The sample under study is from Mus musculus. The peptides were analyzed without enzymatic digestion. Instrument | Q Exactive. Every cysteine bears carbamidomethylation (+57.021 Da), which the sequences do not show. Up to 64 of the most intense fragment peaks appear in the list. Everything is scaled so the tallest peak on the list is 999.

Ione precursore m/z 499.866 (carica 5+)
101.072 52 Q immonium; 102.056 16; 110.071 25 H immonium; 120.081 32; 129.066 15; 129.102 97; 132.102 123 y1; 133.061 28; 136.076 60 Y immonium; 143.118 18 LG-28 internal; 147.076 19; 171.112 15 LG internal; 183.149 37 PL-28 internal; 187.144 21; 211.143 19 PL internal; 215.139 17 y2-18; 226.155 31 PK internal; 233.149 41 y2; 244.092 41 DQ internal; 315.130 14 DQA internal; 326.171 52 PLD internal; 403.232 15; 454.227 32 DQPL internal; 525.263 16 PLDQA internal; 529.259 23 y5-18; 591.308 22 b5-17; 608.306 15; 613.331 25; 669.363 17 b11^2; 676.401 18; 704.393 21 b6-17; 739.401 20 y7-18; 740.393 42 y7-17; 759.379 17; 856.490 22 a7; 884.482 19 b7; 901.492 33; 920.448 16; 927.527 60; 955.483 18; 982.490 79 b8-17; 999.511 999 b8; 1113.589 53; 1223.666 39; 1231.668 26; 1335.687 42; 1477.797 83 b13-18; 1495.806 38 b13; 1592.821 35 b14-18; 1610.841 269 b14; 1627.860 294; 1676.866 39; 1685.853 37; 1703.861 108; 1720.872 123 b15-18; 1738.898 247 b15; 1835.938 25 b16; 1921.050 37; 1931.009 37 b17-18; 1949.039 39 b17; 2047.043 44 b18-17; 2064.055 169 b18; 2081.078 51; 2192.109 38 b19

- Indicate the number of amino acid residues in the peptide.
  22 amino acid residues.

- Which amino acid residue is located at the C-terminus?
  It is leucine or isoleucine (L/I).

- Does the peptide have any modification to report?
  No, there is none to report.

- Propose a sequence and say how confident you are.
  - GTRRHLYDPKLGTDQPLDQATI (confident)

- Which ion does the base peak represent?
  Ion: b8. m/z: 999.511. Corresponds to the first 8 residues (GTRRHLYD), charge 1+.